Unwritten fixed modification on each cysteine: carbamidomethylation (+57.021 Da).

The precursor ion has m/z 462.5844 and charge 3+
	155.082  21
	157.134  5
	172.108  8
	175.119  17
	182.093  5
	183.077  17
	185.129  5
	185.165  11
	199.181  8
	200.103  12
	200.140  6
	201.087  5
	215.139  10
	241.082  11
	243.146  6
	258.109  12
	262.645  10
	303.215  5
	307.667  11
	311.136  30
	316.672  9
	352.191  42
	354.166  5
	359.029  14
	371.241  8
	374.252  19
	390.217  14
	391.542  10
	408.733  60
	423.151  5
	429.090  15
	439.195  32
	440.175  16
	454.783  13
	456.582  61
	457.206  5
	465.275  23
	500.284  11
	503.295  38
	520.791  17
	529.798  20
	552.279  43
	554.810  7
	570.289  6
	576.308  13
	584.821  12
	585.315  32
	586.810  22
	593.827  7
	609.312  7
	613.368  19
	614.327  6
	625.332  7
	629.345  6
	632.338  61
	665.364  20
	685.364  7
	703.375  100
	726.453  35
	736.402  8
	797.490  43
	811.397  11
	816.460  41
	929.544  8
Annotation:
157.134  internal-LA-28
172.108  a2
175.119  y1
182.093  b2-18
183.077  b2-17
185.129  internal-LA
200.103  b2
201.087  internal-AE
243.146  y4-18^2
258.109  internal-QE
303.215  y2
307.667  y5-18^2
311.136  b3-17
316.672  y5^2
352.191  y6^2
374.252  y3
408.733  y7^2
439.195  b4-18
440.175  b4-17
456.582  p-18^3
457.206  b4
465.275  y8^2
503.295  y4
520.791  y9-18^2
529.798  y9^2
552.279  b5-18
570.289  b5
584.821  y10-18^2
585.315  y10-17^2
593.827  y10^2
614.327  y5-18
629.345  y11^2
632.338  y5
665.364  b6-18
685.364  y6-18
703.375  y6
736.402  b7-18
816.460  y7
929.544  y8
Call: QAQEILAEEAKR
Conf.: very high
Lower-ranked matches: n/a
Modifications: none | Molecular formula: C58H100N18O21 | Precursor error: +0.2 ppm | Matched intensity: 71% | Cleavages seen: 11 of 11 | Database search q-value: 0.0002 | Protein: Small ribosomal subunit protein uS2 (rpsB, Q3ZZC1) | Taxon: Dehalococcoides mccartyi | Precursor neutral mass: 1384.731 Da | Residues whose order the peaks leave open: none
Looks chimeric with: KALIEPVR, charge 2, m/z 463.30; its peaks: b2 200.140, y3 371.241, y4 500.284, y5 613.368, y6 726.453, y7 797.490

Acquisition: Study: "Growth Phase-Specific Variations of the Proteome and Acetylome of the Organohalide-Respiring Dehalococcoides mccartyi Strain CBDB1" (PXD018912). Organism of origin: Dehalococcoides mccartyi CBDB1. Sample conditions: strain: CBDB1; material: cells; medium: carbonate-buffered synthetic medium with acetate, hydrogen and 1,2,3-trichlorobenzene. Digested with trypsin.